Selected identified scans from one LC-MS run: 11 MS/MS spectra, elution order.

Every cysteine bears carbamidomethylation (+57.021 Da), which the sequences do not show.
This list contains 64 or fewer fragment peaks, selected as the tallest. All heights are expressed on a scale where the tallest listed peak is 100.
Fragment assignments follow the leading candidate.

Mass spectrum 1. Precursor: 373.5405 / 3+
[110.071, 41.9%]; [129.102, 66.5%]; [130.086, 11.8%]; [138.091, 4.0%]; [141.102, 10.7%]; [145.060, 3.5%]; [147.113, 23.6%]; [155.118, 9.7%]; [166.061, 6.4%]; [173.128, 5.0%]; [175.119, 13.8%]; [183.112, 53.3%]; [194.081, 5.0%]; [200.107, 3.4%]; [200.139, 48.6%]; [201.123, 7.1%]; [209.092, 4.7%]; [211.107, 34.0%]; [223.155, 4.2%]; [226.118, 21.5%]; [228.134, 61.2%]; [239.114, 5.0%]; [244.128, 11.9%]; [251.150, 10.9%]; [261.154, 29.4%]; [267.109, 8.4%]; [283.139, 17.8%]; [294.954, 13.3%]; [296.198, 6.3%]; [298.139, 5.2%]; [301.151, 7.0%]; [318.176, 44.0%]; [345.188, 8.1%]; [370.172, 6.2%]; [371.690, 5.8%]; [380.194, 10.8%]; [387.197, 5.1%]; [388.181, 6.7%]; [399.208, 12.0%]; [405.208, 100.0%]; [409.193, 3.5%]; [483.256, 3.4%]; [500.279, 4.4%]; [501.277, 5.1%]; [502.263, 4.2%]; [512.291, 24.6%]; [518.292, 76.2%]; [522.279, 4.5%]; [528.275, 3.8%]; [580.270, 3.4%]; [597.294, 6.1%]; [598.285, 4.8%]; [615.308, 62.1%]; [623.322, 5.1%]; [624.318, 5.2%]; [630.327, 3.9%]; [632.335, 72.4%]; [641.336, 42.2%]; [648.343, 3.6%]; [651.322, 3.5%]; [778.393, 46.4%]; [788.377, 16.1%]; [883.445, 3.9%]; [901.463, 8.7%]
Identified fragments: y1 +R = 175.119; y3 +HS = 399.208; y3++ = 200.107; y4 +I = 512.291; y5 +E = 641.336; y6 +H = 778.393; b2 +NL = 228.134; y5-H2O = 623.322; b2-NH3 = 211.107; a2 = 200.139; internal IHE = 380.194; immonium H = 110.071
Best candidate: NLIHEIHSR
Certainty: 0.99
Measured neutral mass: 1117.600 Da

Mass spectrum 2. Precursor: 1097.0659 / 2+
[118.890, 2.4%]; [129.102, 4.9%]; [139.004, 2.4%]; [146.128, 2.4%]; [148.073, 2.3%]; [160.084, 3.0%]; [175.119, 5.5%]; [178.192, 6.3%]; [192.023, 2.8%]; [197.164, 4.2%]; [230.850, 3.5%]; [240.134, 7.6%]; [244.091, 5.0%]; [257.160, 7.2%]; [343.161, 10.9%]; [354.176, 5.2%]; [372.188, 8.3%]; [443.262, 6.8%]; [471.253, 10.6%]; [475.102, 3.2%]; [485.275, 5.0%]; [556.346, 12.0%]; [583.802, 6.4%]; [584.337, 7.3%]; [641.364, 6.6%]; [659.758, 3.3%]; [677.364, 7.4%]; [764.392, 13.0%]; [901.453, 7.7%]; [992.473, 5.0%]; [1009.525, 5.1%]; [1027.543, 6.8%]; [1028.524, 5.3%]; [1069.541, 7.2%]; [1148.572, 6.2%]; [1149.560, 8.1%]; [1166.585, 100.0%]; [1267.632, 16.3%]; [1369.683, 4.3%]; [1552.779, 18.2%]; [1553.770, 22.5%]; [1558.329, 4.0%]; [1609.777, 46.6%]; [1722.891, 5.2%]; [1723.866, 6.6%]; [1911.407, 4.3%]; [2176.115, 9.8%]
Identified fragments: y1 +R = 175.119; y6 = 677.364; y7 +S = 764.392; y8 +H = 901.453; y10 +PA = 1069.541; y11 +P = 1166.585; y11++ = 583.802; y12 +T = 1267.632; y15 +PST = 1552.779; y16 +G = 1609.777; y17 +L = 1722.891; b2 +KQ = 257.160; b3 +D = 372.188; b4 +V = 471.253; b5 +L = 584.337; b6 +G = 641.364; b10 = 1027.543; y4-H2O = 485.275; y11-H2O = 1148.572; y11-NH3 = 1149.560; b2-NH3 = 240.134; b3-H2O = 354.176; b10-H2O = 1009.525; a4 = 443.262; a5 = 556.346; internal QD = 244.091; internal QDV = 343.161; y15 M+1 = 1553.770
Best candidate: KQDVLGPSTTPPAHSSSNTIR
Certainty: 0.99
Measured neutral mass: 2192.117 Da

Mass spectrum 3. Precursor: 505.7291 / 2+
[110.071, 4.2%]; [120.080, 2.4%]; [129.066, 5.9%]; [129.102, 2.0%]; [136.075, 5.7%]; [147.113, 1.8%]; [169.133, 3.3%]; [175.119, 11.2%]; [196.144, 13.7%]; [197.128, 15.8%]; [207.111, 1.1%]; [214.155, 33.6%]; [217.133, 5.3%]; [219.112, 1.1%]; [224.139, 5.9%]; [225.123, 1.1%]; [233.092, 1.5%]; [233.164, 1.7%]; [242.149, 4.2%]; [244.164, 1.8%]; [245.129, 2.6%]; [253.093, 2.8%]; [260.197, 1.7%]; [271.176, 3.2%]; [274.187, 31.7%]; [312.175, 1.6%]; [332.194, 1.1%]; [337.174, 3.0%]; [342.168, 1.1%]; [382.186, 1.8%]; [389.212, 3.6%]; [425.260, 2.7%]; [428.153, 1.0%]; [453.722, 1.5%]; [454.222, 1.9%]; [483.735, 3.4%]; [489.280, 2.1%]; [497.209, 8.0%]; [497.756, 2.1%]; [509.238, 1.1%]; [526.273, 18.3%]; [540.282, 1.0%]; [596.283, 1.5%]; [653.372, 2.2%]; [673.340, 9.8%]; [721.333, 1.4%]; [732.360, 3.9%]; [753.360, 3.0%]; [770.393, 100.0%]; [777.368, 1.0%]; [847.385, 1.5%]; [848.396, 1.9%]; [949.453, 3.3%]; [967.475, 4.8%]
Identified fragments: y1 +R = 175.119; y2 +H = 312.175; y3 +L = 425.260; y5 +CF = 732.360; y6 +D = 847.385; parent-NH3++ = 497.209; immonium H = 110.071; immonium F = 120.080; immonium Y = 136.075
Best candidate: YDCFLHR
Certainty: 0.90
Measured neutral mass: 1009.444 Da

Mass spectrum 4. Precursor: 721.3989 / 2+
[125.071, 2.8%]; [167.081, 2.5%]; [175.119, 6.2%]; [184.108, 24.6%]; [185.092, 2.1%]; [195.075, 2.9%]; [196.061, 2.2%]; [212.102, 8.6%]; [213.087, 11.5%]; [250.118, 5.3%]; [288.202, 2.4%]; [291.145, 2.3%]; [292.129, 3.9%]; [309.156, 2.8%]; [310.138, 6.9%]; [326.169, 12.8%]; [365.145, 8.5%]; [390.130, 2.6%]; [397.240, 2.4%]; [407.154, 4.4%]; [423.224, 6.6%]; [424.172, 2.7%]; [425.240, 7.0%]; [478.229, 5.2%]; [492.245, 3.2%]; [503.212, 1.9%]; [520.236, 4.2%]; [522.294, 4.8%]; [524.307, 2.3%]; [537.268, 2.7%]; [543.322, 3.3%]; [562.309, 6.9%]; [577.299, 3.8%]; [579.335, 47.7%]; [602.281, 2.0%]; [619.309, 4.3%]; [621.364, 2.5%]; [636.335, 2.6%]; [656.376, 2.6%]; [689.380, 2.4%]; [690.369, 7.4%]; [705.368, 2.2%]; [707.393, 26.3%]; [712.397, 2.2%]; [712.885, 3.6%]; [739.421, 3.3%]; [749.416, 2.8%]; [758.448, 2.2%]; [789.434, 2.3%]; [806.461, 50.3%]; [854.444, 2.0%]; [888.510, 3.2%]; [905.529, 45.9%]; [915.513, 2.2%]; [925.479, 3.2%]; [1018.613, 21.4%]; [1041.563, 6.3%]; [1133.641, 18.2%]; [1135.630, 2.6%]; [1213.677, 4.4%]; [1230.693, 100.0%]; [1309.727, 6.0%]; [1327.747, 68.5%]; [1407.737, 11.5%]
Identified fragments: y1 +R = 175.119; y2 +I = 288.202; y5 +PGH = 579.335; y6 +Q = 707.393; y7 +V = 806.461; y8 +V = 905.529; y9 +I = 1018.613; y10 +D = 1133.641; y11 +P = 1230.693; y12 +P = 1327.747; b2 +NP = 212.102; b3 +P = 309.156; b5 +DI = 537.268; b6 +V = 636.335; y5-NH3 = 562.309; y6-NH3 = 690.369; y7-NH3 = 789.434; y8-NH3 = 888.510; y11-NH3 = 1213.677; y12-H2O = 1309.727; b2-NH3 = 195.075; b3-H2O = 291.145; b3-NH3 = 292.129; b4-NH3 = 407.154; b5-NH3 = 520.236; b6-NH3 = 619.309; a2 = 184.108; parent-H2O++ = 712.397; parent-NH3++ = 712.885; internal PD-CO = 185.092; internal PD = 213.087; internal PPD = 310.138; internal PDI = 326.169; internal PPDI = 423.224; internal PDIV = 425.240; internal PPDIV = 522.294; internal PDIVV = 524.307
Best candidate: NPPDIVVQPGHIR
Certainty: 0.99
Measured neutral mass: 1440.783 Da

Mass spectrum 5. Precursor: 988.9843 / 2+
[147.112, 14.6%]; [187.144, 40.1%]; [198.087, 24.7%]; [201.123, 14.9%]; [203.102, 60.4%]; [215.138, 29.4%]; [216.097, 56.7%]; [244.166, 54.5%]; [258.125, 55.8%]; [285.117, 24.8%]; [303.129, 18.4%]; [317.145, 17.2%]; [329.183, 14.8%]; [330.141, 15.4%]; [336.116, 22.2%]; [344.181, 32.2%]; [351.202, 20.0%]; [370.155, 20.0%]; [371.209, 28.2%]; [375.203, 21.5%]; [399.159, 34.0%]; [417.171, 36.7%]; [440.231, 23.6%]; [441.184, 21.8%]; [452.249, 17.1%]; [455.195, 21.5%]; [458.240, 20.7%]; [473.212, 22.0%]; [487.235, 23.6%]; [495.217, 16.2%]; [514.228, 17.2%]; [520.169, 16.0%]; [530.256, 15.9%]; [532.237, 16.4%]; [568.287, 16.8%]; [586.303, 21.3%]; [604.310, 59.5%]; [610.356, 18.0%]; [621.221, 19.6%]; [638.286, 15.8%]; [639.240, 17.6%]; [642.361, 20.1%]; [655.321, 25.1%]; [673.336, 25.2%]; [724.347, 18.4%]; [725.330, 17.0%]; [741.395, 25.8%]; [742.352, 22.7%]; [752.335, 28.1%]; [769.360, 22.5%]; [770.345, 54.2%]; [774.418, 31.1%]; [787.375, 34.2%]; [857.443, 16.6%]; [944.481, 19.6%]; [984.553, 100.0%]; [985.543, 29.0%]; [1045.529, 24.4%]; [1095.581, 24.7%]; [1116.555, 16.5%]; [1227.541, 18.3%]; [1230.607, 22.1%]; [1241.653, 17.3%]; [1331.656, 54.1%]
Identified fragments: y1 +K = 147.112; y2 +P = 244.166; y3 +M = 375.203; y5 +TQ = 604.310; y7 +GI = 774.418; y9 +PL = 984.553; y11 +EQ = 1241.653; b3 +GSA = 216.097; b4 +S = 303.129; y5-H2O = 586.303; y10-NH3 = 1095.581; b3-H2O = 198.087; b4-H2O = 285.117; internal PLGITQ = 610.356
Best candidate: GSASTSSSAEQPLGITQMPK
Certainty: 0.90
Measured neutral mass: 1975.954 Da

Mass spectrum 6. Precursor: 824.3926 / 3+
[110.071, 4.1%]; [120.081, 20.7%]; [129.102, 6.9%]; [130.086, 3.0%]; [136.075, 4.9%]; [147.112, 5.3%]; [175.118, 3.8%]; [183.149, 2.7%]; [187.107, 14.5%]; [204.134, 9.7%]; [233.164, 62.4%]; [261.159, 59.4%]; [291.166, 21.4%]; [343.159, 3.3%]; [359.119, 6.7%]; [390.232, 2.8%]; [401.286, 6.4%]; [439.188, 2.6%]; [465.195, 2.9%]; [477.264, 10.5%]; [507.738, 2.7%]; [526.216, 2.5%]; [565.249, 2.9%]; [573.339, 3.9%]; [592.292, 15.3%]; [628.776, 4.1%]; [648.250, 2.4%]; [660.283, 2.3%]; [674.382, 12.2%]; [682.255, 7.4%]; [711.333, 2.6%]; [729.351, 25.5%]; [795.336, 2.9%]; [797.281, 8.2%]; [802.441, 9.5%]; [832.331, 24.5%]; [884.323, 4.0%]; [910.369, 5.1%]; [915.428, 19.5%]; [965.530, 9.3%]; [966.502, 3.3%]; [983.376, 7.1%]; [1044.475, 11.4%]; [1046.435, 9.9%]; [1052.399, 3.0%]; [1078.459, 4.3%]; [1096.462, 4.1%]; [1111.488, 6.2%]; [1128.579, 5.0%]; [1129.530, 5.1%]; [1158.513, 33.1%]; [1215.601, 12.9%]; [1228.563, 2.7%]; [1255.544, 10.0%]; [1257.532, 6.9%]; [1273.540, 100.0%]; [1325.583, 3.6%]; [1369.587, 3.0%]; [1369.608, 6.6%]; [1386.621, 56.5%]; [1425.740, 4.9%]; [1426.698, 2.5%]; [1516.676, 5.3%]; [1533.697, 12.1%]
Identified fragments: y1 +R = 175.118; y3 +II = 401.286; y5 +GD = 573.339; y6 +T = 674.382; y7 +Q = 802.441; y9 +YY = 1128.579; y10 +S = 1215.601; y12 +PL = 1425.740; b10 = 1046.435; b12++ +PL = 628.776; b13-H2O = 1325.583; a2 = 187.107; immonium H = 110.071; immonium Y = 136.075
Best candidate: DVPSHSNHGDPLSYYQTGDIIR
Certainty: 0.90
Measured neutral mass: 2470.156 Da

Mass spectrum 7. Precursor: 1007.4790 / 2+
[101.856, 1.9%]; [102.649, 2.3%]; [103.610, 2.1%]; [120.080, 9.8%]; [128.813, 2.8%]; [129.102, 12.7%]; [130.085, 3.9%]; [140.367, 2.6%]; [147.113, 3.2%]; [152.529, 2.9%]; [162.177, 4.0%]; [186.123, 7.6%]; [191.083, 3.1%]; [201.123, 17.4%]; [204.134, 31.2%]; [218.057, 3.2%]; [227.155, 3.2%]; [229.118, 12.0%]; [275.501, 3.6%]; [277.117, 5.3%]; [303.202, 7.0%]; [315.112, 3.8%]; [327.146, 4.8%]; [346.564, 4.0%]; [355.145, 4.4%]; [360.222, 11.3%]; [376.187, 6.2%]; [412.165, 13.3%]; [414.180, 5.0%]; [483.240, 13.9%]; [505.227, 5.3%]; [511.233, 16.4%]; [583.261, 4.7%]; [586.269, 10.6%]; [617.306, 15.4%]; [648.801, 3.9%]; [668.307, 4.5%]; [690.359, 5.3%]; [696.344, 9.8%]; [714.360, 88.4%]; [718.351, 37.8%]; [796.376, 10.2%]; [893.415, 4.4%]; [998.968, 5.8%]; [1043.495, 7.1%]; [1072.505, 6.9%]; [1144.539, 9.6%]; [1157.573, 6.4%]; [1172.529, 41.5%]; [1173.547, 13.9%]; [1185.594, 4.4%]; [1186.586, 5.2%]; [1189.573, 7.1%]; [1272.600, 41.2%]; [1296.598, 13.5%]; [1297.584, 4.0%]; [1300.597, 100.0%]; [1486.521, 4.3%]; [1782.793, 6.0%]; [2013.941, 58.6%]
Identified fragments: y1 +K = 147.113; y2 +G = 204.134; y3 +V = 303.202; y4 +G = 360.222; y6 +PC = 617.306; y7 +P = 714.360; y12 = 1296.598; y12++ = 648.801; y16++ = 893.415; b2 +DL = 229.118; b3 +F = 376.187; b4 +E = 505.227; b6 +GR = 718.351; b9 +PPM = 1043.495; b10 +E = 1172.529; b11 +Q = 1300.597; y1-H2O = 129.102; y1-NH3 = 130.085; y2-H2O = 186.123; a2 = 201.123; a6 = 690.359; a10 = 1144.539; a11 = 1272.600; parent-NH3++ = 998.968; parent = 2013.941; internal CG = 218.057; internal FE = 277.117; internal PCG = 315.112; internal PPC = 355.145; internal PPCG = 412.165; internal PCGV = 414.180; internal PPCGV = 511.233; immonium F = 120.080
Best candidate: DLFEGRPPMEQPPCGVGK
Certainty: 0.99
Measured neutral mass: 2012.943 Da

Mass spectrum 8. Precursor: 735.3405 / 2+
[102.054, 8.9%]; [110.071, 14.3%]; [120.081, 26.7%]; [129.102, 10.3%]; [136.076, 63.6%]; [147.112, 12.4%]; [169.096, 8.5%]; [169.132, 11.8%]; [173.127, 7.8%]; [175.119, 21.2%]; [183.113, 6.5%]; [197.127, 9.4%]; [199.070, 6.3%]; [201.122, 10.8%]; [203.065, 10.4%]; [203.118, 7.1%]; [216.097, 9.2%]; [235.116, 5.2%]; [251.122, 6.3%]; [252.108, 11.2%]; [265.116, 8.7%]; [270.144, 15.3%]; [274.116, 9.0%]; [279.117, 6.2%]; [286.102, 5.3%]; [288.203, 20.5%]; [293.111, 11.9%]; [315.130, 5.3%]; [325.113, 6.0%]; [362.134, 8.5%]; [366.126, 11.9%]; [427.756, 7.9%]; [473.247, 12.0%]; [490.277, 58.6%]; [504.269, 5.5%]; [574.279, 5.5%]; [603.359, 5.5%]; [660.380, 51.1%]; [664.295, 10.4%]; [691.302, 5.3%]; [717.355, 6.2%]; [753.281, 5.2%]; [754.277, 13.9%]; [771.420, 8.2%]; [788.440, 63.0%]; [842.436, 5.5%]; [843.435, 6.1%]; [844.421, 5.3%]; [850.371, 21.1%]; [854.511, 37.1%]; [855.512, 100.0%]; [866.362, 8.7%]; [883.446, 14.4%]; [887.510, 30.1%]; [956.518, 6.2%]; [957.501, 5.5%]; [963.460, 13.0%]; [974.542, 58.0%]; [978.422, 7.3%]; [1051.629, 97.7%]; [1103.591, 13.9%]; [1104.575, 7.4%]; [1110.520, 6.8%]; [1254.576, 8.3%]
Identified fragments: y1 +K = 147.112; y4 +EVE = 504.269; y5 +C = 664.295; y6 +W = 850.371; y7 +L = 963.460; y8 +F = 1110.520; y10 +GS = 1254.576; b2 +TN = 216.097; y1-H2O = 129.102; b2-NH3 = 199.070; immonium E = 102.054; immonium F = 120.081
Best candidate: TNGSFLWCEVEK
Certainty: 0.90
Measured neutral mass: 1468.666 Da

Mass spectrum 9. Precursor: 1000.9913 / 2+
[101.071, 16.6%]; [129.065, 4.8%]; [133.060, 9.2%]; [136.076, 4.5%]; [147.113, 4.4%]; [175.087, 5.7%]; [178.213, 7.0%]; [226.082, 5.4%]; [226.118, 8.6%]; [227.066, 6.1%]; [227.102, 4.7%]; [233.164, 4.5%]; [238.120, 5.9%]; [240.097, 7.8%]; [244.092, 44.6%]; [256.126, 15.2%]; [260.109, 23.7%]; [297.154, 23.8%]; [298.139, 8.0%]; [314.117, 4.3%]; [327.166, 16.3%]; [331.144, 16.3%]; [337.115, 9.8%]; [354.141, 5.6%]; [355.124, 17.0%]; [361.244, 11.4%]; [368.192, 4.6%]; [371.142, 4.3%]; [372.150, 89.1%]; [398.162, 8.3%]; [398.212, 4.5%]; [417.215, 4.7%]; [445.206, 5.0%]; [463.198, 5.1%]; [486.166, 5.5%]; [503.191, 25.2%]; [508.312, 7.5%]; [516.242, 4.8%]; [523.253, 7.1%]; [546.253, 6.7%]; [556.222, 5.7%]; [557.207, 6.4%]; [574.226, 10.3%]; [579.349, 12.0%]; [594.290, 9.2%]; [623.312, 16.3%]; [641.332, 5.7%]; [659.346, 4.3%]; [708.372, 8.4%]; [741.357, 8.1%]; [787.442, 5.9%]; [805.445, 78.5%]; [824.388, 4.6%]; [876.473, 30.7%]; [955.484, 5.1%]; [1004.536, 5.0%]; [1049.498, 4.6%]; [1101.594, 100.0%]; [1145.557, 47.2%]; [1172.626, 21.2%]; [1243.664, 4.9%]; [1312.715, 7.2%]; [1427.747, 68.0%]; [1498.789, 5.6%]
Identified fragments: y1 +K = 147.113; y3 +TL = 361.244; y4 +F = 508.312; y5 +A = 579.349; y7 +PE = 805.445; y8 +A = 876.473; y9 +Q = 1004.536; y10 +P = 1101.594; y11 +A = 1172.626; y12 +A = 1243.664; y14 +PS = 1427.747; y15 +A = 1498.789; b2 +DQ = 244.092; b3 +Q = 372.150; b4 +M = 503.191; b5 +A = 574.226; b2-H2O = 226.082; b2-NH3 = 227.066; b3-H2O = 354.141; b3-NH3 = 355.124; b4-NH3 = 486.166; b5-H2O = 556.222; internal PQ = 226.118; internal PE = 227.102; internal APQ = 297.154; internal APE = 298.139; internal APSA = 327.166; internal QMA = 331.144; internal AAPQ = 368.192; internal PEAF = 445.206; internal PQAPE = 523.253; internal PEAFT = 546.253; internal PQAPEA = 594.290; immonium Q = 101.071
Best candidate: DQQMAPSAAPQAPEAFTLK
Certainty: 0.99
Measured neutral mass: 1999.968 Da

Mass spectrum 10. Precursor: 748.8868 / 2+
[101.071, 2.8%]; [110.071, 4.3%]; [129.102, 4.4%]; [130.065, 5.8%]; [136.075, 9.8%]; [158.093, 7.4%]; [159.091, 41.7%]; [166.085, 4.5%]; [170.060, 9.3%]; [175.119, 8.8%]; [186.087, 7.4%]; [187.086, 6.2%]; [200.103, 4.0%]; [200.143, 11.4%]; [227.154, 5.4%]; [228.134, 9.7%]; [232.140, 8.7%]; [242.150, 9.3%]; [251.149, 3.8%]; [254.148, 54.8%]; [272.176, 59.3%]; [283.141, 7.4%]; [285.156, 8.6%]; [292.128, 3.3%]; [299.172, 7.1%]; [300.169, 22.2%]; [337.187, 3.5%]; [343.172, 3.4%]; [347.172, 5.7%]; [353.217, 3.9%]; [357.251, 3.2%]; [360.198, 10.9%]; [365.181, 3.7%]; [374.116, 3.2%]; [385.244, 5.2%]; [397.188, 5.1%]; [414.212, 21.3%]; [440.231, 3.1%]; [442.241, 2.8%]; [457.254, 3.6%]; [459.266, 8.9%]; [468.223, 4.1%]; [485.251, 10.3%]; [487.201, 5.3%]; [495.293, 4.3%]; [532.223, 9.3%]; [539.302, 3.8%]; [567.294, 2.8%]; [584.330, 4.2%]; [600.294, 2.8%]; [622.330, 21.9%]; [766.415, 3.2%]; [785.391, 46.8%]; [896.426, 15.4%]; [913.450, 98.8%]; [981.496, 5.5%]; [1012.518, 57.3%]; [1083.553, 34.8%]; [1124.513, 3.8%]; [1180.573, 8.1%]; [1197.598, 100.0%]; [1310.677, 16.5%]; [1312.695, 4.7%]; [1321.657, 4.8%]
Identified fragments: y1 +R = 175.119; y2 +G = 232.140; y3 +Q = 360.198; y4 +V = 459.266; y5 +Y = 622.330; y6 +Y = 785.391; y7 +Q = 913.450; y8 +V = 1012.518; y9 +A = 1083.553; y10 +N = 1197.598; y11 +L = 1310.677; b2 +WL = 300.169; b3 +N = 414.212; b4 +A = 485.251; y1-NH3 = 158.093; y3-NH3 = 343.172; y4-NH3 = 442.241; y7-NH3 = 896.426; y10-NH3 = 1180.573; b3-NH3 = 397.188; b4-NH3 = 468.223; b5-NH3 = 567.294; a2 = 272.176; a4 = 457.254; internal NA = 186.087; internal LN = 228.134; internal NAV = 285.156; internal QY = 292.128; internal LNA = 299.172; immonium Q = 101.071; immonium Y = 136.075; immonium W = 159.091
Best candidate: WLNAVQYYVQGR
Certainty: 0.99
Measured neutral mass: 1495.759 Da

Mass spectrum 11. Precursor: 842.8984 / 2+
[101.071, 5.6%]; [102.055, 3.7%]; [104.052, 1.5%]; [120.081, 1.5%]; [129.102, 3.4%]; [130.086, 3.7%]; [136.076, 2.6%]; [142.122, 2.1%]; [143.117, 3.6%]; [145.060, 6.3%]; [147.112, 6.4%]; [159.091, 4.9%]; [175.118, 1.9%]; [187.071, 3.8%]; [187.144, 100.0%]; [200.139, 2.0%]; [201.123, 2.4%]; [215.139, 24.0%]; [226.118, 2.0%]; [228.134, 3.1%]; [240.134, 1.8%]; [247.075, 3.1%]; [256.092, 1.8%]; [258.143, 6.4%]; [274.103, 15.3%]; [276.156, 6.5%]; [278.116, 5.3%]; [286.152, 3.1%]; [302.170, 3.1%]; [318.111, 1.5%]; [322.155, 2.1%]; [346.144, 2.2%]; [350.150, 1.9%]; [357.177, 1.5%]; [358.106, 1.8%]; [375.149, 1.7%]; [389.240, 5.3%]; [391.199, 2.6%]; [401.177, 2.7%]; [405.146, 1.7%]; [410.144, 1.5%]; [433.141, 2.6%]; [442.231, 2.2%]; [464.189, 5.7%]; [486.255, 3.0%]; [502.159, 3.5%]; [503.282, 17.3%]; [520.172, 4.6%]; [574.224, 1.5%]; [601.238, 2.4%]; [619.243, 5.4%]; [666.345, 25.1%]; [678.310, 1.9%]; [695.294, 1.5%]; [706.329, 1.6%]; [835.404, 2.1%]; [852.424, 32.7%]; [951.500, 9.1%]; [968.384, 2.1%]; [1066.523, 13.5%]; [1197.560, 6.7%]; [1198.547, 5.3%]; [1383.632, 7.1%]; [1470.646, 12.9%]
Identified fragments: y1 +K = 147.112; y2 +E = 276.156; y3 +L = 389.240; y4 +N = 503.282; y5 +Y = 666.345; y6 +W = 852.424; y7 +V = 951.500; y8 +D = 1066.523; y9 +M = 1197.560; y11 +GE = 1383.632; y12 +S = 1470.646; b2 +TL = 215.139; b3 +S = 302.170; y1-H2O = 129.102; y1-NH3 = 130.086; y2-H2O = 258.143; y4-NH3 = 486.255; y6-NH3 = 835.404; a2 = 187.144; internal SG = 145.060; internal GE = 187.071; internal NL-CO = 200.139; internal LS = 201.123; internal NL = 228.134; internal MD = 247.075; internal SGE-H2O = 256.092; internal SGE = 274.103; internal YN = 278.116; internal VW = 286.152; internal GEM = 318.111; internal WY-CO = 322.155; internal MDV = 346.144; internal WY = 350.150; internal NLE = 357.177; internal YNL = 391.199; internal SGEM = 405.146; internal GEMD = 433.141; internal WYN = 464.189; immonium E = 102.055; immonium M = 104.052; immonium Y = 136.076; immonium W = 159.091
Best candidate: TLSGEMDVWYNLEK
Certainty: 0.99
Measured neutral mass: 1683.782 Da

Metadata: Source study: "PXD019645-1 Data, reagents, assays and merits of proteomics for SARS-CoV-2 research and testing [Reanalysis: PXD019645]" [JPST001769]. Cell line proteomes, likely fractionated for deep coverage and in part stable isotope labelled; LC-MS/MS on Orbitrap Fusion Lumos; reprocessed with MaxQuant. The enzyme used for digestion was trypsin. Spectra from Orbitrap Fusion Lumos.